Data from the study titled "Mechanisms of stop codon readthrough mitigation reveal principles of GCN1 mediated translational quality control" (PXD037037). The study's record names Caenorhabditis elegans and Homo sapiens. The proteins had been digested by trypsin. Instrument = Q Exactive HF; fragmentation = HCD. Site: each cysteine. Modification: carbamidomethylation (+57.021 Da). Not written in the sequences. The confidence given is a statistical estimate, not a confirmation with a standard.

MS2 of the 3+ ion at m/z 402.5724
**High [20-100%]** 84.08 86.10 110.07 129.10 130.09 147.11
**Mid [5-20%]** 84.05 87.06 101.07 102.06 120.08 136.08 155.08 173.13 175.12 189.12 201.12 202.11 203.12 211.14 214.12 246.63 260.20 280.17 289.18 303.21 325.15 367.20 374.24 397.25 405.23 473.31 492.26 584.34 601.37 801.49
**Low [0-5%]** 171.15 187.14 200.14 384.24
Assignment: PGIHSIQVNLK, very strong
Elemental formula: C54H92N16O15
Mass error: +2.1 ppm
Explained intensity: 78%
Bond coverage: 8 of 10
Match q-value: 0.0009
Source protein: P-type Cu(+) transporter (cua-1, G5EE14)
Protein's organism: Caenorhabditis elegans
Measured neutral mass: 1204.695 Da
Order taken from the database: P1-G2, I3-H4
Fragment matches: immonium Q-NH3 84.05, immonium K-NH3 84.08, immonium L/I 86.10, immonium N 87.06, immonium Q 101.07, immonium H 110.07, y1-H2O 129.10, y1-NH3 130.09, y1 147.11, b2 155.08, internal SI-CO 173.13, internal SI 201.12, b4 2+ 203.12, internal VN 214.12, b5 2+ 246.63, y2 260.20, b7 2+ 367.20, y3 374.24, b4 405.23, y4 473.31, b5 492.26, y5-NH3 584.34, y5 601.37, y7 801.49